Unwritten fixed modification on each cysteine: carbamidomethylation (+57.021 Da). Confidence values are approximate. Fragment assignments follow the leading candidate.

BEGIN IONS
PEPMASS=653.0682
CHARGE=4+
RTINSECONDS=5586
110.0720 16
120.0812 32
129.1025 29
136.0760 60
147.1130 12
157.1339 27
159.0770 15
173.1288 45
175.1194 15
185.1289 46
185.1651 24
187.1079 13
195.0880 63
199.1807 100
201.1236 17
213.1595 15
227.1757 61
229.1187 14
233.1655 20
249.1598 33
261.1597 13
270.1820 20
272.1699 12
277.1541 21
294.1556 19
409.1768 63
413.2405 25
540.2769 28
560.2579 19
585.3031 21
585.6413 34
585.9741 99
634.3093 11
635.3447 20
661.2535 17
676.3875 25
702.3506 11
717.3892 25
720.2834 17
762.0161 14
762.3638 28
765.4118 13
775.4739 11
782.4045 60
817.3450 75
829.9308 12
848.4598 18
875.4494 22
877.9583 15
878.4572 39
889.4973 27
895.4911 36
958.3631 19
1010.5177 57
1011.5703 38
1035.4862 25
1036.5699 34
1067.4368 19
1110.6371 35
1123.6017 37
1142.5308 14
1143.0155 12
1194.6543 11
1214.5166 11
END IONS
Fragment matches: 175.12 y1, 272.17 y2, 560.26 y4, 720.28 y5, 817.35 y6, 409.18 y6(2+), 1067.44 y8, 1214.52 y9, 1142.53 y19(2+), 762.02 y19(3+), 227.18 b2, 199.18 a2, 110.07 imm. H, 120.08 imm. F, 136.08 imm. Y
Suggested sequence: LLVSADDFGKVHLFSYPCCQPR
Probability: 90%
Runners-up: none found
Modified residues: only the fixed ones; Formula: C117H177N31O33S2; Theoretical neutral mass: 2608.2566 Da; Precursor error: -5.0 ppm; Bonds covered: 9 of 21; Protein: Echinoderm microtubule-associated protein-like 2 (Eml2, Q7TNG5); Protein positions: 587-608; Species: Mus musculus; Precursor neutral mass: 2608.244 Da
Probably co-isolated: GVIFNVTTVDLK, charge 2, m/z 653.37; its peaks: 147.11 y1, 270.18 b3, 676.39 y6, 889.50 y8, 1036.57 y9

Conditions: This one is from Mus musculus. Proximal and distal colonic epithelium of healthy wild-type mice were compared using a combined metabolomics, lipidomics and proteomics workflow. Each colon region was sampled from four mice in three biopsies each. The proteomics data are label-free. Proteins were proteolysed with trypsin. The mass spectrometer used was Q Exactive HF-X, with HCD as the fragmentation method.